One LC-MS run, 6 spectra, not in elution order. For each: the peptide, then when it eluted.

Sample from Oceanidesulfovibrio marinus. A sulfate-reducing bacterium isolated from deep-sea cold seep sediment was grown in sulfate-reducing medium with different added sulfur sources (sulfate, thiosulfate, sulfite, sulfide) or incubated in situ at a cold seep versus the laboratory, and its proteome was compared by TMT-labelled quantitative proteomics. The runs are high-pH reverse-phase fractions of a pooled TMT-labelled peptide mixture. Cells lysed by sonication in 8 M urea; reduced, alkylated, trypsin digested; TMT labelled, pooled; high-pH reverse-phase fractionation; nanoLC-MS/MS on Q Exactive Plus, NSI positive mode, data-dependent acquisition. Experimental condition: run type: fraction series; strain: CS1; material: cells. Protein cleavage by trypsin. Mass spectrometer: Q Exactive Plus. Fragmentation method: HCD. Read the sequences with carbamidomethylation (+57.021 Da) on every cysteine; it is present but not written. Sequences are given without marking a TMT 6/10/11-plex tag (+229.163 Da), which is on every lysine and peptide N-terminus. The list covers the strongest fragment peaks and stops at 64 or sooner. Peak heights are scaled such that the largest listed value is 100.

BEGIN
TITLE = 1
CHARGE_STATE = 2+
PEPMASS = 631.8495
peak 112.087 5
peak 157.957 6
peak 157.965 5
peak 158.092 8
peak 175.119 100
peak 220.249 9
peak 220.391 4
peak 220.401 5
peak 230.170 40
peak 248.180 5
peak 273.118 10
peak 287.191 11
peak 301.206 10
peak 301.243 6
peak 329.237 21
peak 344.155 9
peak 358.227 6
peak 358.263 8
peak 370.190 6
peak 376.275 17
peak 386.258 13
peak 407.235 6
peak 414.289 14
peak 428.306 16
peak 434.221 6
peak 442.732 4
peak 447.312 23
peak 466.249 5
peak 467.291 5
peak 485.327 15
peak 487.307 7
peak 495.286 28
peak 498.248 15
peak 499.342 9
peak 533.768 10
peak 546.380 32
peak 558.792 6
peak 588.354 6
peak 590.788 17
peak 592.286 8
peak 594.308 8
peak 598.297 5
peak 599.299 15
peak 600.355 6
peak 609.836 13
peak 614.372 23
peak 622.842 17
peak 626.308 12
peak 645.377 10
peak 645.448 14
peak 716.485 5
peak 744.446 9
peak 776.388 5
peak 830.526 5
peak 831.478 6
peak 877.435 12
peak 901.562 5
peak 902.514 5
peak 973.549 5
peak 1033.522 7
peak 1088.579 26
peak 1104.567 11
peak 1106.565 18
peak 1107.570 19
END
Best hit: GVTTGVSAADR
Confidence: firm
Fragment assignments: [(175.12, "y1"), (776.39, "y8"), (877.44, "y9"), (287.19, "b1"), (386.26, "b2"), (487.31, "b3"), (588.35, "b4"), (645.38, "b5"), (744.45, "b6"), (831.48, "b7"), (902.51, "b8"), (973.55, "b9"), (1088.58, "b10"), (158.09, "y1-NH3"), (273.12, "y2-NH3"), (344.16, "y3-NH3"), (358.26, "a2"), (622.84, "precursor-H2O 2+"), (112.09, "imm. R-NH3"), (230.17, "whole tag")]
Probable second peptide in the scan: QHPM[Oxidation]QQANAVVAK [z=3] - y1 376.28, y2 447.31, b2 495.29, y3 546.38, y4 645.45, y5 716.49, y6 830.53, y7 901.56
Eluted at 14.6 min

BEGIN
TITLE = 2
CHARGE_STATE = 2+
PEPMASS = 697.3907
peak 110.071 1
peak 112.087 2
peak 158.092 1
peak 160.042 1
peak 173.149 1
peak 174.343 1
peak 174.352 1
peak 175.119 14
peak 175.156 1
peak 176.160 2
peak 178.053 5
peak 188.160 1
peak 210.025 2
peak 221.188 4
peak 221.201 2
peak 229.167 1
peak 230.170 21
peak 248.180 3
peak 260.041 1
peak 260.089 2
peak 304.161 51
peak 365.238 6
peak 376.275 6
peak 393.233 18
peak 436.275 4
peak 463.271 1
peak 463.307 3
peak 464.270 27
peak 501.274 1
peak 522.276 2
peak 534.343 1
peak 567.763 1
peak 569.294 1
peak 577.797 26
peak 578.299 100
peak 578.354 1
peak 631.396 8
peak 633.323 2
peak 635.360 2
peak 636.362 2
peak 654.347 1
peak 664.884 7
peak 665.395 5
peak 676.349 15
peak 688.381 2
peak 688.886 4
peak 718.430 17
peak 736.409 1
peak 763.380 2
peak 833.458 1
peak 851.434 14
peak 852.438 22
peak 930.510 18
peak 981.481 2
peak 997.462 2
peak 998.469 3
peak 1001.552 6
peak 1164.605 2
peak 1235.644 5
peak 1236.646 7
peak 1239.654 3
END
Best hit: YAPDSPASK
Confidence: firm
Fragment assignments: [(376.28, "y1"), (463.31, "y2"), (534.34, "y3"), (631.40, "y4"), (718.43, "y5"), (833.46, "y6"), (930.51, "y7"), (1001.55, "y8"), (501.27, "y8 2+"), (393.23, "b1"), (464.27, "b2"), (676.35, "b4"), (763.38, "b5"), (365.24, "a1"), (436.28, "a2"), (688.38, "precursor-H2O 2+"), (230.17, "whole tag"), (688.89, "precursor-H2O 2+ isotope")]
Eluted at 19.6 min

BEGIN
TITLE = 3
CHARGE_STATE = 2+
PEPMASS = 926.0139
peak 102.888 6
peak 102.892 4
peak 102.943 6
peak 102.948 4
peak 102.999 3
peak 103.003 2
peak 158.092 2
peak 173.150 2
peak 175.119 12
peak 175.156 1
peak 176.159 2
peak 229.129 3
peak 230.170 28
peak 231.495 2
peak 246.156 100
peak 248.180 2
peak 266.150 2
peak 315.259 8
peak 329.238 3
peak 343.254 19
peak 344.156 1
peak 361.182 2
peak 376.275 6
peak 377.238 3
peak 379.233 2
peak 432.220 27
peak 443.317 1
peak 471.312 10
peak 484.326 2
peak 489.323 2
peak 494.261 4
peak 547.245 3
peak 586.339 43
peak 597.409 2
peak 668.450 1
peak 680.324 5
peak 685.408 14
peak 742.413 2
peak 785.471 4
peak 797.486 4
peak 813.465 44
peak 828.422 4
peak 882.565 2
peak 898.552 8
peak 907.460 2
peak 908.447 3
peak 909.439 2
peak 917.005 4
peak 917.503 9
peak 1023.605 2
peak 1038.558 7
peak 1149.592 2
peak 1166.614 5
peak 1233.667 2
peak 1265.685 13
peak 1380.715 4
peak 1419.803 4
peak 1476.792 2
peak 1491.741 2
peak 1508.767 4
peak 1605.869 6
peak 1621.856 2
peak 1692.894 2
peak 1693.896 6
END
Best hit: LQDVQLPPALDADAR
Confidence: firm
Fragment assignments: [(175.12, "y1"), (246.16, "y2"), (361.18, "y3"), (432.22, "y4"), (547.25, "y5"), (828.42, "y8"), (1038.56, "y10"), (1166.61, "y11"), (1265.69, "y12"), (1380.72, "y13"), (1508.77, "y14"), (343.25, "b1"), (471.31, "b2"), (586.34, "b3"), (685.41, "b4"), (813.47, "b5"), (1023.61, "b7"), (1419.80, "b11"), (1605.87, "b13"), (158.09, "y1-NH3"), (229.13, "y2-NH3"), (344.16, "y3-NH3"), (907.46, "y9-H2O"), (908.45, "y9-NH3"), (1149.59, "y11-NH3"), (1491.74, "y14-NH3"), (315.26, "a1"), (443.32, "a2"), (785.47, "a5"), (917.01, "precursor-H2O 2+"), (917.50, "precursor-NH3 2+"), (266.15, "internal PPA"), (379.23, "internal LPPA"), (494.26, "internal PPALD"), (230.17, "whole tag")]
Eluted at 45.7 min

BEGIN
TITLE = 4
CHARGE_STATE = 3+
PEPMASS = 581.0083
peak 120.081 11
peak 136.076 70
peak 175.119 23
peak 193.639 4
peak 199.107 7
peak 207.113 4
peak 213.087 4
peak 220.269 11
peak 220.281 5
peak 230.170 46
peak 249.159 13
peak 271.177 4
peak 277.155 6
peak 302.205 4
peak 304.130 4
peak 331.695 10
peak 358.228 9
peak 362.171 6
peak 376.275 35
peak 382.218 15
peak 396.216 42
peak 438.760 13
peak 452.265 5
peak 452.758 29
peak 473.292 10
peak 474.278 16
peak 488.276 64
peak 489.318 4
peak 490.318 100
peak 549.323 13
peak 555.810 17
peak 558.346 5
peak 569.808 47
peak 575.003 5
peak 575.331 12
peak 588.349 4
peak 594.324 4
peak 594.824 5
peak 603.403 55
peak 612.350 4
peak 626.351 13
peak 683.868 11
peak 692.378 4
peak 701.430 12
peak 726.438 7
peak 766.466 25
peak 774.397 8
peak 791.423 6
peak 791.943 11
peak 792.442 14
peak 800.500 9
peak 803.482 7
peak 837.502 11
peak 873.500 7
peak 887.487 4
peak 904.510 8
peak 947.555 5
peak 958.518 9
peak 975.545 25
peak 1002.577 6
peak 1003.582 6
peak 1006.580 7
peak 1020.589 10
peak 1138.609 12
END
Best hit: RFEELAYLNK
Confidence: firm
Fragment assignments: [(376.28, "y1"), (490.32, "y2"), (603.40, "y3"), (302.21, "y3 2+"), (766.47, "y4"), (837.50, "y5"), (193.64, "b1 2+"), (331.70, "b3 2+"), (791.42, "b4"), (396.22, "b4 2+"), (904.51, "b5"), (452.76, "b5 2+"), (975.55, "b6"), (488.28, "b6 2+"), (1138.61, "b7"), (569.81, "b7 2+"), (626.35, "b8 2+"), (473.29, "y2-NH3"), (774.40, "b4-NH3"), (887.49, "b5-NH3"), (958.52, "b6-NH3"), (947.56, "a6"), (575.00, "precursor-H2O 3+"), (575.33, "precursor-NH3 3+"), (249.16, "internal YL-CO"), (277.16, "internal YL"), (120.08, "imm. F"), (136.08, "imm. Y"), (230.17, "whole tag")]
Probable second peptide in the scan: QLSPAFLR [z=2] - y1 175.12, b3 558.35, b5 726.44, y7 803.48, b6 873.50
Eluted at 37.1 min

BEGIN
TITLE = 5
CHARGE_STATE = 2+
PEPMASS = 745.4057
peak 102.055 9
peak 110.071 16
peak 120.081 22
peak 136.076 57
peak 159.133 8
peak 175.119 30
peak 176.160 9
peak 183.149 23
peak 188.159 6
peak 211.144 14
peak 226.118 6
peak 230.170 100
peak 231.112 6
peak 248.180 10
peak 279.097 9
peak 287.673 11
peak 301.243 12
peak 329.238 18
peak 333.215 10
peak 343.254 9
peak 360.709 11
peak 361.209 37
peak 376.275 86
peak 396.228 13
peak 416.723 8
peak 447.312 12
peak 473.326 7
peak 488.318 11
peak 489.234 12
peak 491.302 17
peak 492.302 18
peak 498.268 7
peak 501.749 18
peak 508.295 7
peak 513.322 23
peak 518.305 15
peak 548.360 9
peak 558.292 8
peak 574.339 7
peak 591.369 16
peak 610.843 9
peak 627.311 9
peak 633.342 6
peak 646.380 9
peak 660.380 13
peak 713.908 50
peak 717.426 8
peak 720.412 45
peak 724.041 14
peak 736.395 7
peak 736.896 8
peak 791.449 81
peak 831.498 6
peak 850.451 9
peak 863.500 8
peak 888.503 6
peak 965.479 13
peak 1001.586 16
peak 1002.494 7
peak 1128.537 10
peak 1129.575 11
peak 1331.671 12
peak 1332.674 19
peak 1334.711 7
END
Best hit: MHEFVELLSR
Confidence: firm
Fragment assignments: [(175.12, "y1"), (488.32, "y4"), (863.50, "y7"), (361.21, "b1"), (498.27, "b2"), (627.31, "b3"), (1002.49, "b6"), (501.75, "b6 2+"), (558.29, "b7 2+"), (333.22, "a1"), (736.40, "precursor-H2O 2+"), (736.90, "precursor-NH3 2+"), (102.06, "imm. E"), (110.07, "imm. H"), (120.08, "imm. F"), (230.17, "whole tag")]
Eluted at 43.5 min

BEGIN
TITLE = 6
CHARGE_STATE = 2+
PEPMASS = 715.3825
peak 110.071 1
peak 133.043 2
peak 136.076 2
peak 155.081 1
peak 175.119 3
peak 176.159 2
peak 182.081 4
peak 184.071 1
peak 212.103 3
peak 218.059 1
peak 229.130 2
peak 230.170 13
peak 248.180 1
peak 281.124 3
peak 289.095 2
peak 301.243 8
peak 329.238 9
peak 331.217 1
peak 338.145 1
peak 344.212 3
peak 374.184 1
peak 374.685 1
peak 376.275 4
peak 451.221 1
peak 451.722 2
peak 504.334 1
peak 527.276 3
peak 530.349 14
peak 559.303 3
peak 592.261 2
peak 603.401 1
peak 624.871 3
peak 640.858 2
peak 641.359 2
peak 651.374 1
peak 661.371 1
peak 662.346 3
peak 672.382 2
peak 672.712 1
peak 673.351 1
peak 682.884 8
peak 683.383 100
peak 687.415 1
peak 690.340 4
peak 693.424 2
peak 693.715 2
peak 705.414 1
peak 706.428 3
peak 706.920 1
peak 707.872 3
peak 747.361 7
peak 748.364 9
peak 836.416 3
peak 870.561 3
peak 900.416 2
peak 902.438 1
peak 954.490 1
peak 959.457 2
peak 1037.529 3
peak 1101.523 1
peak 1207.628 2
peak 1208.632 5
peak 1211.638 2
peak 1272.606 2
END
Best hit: VM[Oxidation]CTYPGK
Confidence: firm
Fragment assignments: [(376.28, "y1"), (530.35, "y3"), (954.49, "y6"), (1101.52, "y7"), (329.24, "b1"), (900.42, "b5"), (1037.53, "y7-CH4SO"), (673.35, "b4-CH4SO"), (836.42, "b5-CH4SO"), (301.24, "a1"), (683.38, "precursor-CH4SO 2+"), (133.04, "imm. C(cam)"), (136.08, "imm. Y"), (230.17, "whole tag")]
Eluted at 21.6 min